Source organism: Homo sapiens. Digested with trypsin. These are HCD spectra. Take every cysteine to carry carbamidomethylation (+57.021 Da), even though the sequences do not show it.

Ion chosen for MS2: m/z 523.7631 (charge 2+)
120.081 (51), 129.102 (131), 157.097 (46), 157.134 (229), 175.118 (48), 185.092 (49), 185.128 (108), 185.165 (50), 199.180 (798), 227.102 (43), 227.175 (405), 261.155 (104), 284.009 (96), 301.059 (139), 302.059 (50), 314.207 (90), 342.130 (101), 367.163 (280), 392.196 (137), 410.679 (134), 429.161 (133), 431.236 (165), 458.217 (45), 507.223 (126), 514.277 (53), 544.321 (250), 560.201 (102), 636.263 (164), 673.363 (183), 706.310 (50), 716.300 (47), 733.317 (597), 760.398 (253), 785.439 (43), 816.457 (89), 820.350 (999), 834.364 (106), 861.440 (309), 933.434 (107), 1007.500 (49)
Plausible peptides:
#1 LLSPEDMNK (very strong, 99%)
Calculated mass: 1045.5114 Da
Mass error: +0.2 ppm
Explained intensity: 65%
Protein's organism: Homo sapiens
Stretches of unproven order: N8-K9
What each peak is: 129.102 -> y1-H2O, 157.097 -> internal SP-CO, 185.092 -> internal SP, 199.180 -> a2, 227.102 -> internal PE, 227.175 -> b2, 261.155 -> y2, 314.207 -> b3, 342.130 -> internal PED, 367.163 -> y6^2, 392.196 -> y3, 410.679 -> y7^2, 429.161 -> internal SPED, 458.217 -> y8-H2O^2, 507.223 -> y4, 636.263 -> y5, 733.317 -> y6, 820.350 -> y7, 933.434 -> y8